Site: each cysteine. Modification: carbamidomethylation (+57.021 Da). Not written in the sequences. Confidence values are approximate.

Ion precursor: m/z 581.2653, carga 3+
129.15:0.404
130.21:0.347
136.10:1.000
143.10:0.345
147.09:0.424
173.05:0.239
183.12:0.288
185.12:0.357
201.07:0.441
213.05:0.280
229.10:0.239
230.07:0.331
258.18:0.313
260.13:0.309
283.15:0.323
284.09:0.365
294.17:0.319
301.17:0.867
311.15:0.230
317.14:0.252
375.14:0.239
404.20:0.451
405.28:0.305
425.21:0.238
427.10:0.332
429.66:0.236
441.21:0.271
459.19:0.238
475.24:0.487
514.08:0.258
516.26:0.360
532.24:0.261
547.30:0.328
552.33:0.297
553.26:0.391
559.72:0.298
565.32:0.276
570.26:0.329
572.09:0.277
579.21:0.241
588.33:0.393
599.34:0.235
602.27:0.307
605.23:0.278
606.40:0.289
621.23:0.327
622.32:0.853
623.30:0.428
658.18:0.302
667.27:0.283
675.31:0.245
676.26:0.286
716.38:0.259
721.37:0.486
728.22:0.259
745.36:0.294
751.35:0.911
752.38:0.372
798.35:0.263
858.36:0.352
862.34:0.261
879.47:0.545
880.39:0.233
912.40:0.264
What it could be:
1. DNYQEAYHDAIQFK	firm
Elemental formula: C78H108N20O26
Monoisotopic mass: 1740.7744 Da
Error: -0.2 ppm
Intensity explained: 25%
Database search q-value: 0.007
Source protein: Biosynthetic arginine decarboxylase (speA, Q116S0)
Position in protein: 424-437
Organism: Trichodesmium erythraeum
Order not fixed by the main ion series: D1-N2, Q4-Y7, A10-Q12
Peak annotations:
147.09  y1
294.17  y2
606.40  y5
721.37  y6
858.36  y7
429.66  y7++
675.31  y11++
230.07  b2
798.35  b13++
404.20  y3-H2O
588.33  y5-H2O
213.05  b2-NH3
375.14  b3-H2O
559.72  b9-H2O++
136.10  Y immonium

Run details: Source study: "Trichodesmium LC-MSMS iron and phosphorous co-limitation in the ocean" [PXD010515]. The material is from Trichodesmium erythraeum IMS101. Experimental condition: strain: IMS101. Enzymatic digestion was performed using trypsin. Mass spectrometer used: Orbitrap Fusion. Low-resolution MS/MS; allow 0.5 m/z on fragment masses.